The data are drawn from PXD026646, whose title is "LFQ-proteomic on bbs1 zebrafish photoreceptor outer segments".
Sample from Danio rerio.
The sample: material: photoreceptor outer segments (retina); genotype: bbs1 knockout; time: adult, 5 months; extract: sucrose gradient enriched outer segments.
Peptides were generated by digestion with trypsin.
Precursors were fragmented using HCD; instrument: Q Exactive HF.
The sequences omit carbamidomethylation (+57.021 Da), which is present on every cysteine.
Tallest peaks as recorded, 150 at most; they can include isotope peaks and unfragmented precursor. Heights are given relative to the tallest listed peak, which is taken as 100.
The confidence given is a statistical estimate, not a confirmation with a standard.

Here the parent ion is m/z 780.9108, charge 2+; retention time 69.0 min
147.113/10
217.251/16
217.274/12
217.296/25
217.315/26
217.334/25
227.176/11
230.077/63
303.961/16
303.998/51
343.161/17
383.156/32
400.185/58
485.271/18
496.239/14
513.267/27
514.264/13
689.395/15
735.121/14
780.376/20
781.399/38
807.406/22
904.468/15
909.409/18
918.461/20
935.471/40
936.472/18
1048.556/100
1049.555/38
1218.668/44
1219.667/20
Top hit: DNLGIIQTSTELEK (firm)
PTMs: none
Molecular formula: C66H113N17O26
Calculated mass: 1559.8043 Da
Precursor mass error: +1.8 ppm
Matched intensity: 62%
Observed mass: 1559.807 Da
Order not shown by the fragments: D1-N2, T8-E13
Peak identities: 147.113 y1; 227.176 II internal; 230.077 b2; 343.161 b3; 383.156 b4-NH3; 400.185 b4; 485.271 a5; 496.239 b5-NH3; 513.267 b5; 807.406 y7; 935.471 y8; 936.472 y8 M+1; 1048.556 y9; 1049.555 y9 M+1; 1218.668 y11; 1219.667 y11 M+1